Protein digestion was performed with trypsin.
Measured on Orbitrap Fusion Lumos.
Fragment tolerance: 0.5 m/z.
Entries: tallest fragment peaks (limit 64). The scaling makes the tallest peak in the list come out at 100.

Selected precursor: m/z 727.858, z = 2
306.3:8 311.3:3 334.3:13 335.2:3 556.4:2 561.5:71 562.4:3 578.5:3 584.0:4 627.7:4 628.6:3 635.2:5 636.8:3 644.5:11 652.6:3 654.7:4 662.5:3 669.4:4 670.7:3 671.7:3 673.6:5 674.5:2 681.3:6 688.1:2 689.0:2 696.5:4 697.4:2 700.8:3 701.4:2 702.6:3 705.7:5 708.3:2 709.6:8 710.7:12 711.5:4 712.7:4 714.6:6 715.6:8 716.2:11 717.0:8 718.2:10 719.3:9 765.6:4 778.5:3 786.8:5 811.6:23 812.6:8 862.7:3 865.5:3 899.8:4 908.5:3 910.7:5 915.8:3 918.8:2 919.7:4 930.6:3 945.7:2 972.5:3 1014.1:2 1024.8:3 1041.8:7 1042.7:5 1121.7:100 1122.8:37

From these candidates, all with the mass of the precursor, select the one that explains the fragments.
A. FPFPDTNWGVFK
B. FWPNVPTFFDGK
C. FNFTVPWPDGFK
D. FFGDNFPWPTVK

Chosen: B (FWPNVPTFFDGK). Tally of matched b and y ions: 3 for A, 9 for B, 2 for C and 1 for D.

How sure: 98%
Peak identities: 306.3 a2 | 334.3 b2 | 561.5 y10++ | 644.5 b5 | 696.5 y6-H2O | 811.6 y7 | 812.6 y7 isotope | 910.7 y8 | 1121.7 y10 | 1122.8 y10 isotope